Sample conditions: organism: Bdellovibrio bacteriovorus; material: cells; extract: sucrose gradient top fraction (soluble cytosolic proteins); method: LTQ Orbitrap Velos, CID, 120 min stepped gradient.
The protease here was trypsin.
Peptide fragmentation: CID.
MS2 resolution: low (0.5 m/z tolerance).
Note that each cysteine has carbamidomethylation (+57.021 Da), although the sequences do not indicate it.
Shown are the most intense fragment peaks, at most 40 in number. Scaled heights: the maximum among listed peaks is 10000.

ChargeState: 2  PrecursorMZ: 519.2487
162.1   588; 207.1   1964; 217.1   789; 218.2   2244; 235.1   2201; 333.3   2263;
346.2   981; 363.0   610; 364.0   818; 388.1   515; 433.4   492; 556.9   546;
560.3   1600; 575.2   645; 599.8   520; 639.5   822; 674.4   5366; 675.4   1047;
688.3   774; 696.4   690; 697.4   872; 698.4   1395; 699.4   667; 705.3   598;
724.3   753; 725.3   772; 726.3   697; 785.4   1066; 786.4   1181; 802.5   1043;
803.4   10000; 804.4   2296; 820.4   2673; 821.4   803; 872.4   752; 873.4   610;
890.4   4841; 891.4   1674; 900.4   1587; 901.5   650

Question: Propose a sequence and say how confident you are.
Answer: FSENNLDAK - 99%

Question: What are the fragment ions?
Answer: 218.2 -> y2+, 333.3 -> y3+, 560.3 -> y5+, 674.4 -> y6+, 803.4 -> y7+, 890.4 -> y8+, 235.1 -> b2+, 705.3 -> b6+, 820.4 -> b7+, 891.4 -> b8+, 785.4 -> y7-H2O+, 786.4 -> y7-NH3+, 872.4 -> y8-H2O+, 217.1 -> b2-H2O+, 346.2 -> b3-H2O+, 575.2 -> b5-NH3+, 688.3 -> b6-NH3+, 207.1 -> a2+, 675.4 -> y6+ isotope, 804.4 -> y7+ isotope, 821.4 -> b7+ isotope

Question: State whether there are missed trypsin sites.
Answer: None were missed.

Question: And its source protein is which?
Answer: Putative N-acetylneuraminic acid synthetase (neuB, Q6MMF1, Bdellovibrio bacteriovorus), residues 317 to 325.

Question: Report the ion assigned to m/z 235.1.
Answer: What appears at m/z 235.1 is b2+, namely the first 2 residues (FS), charge 1+.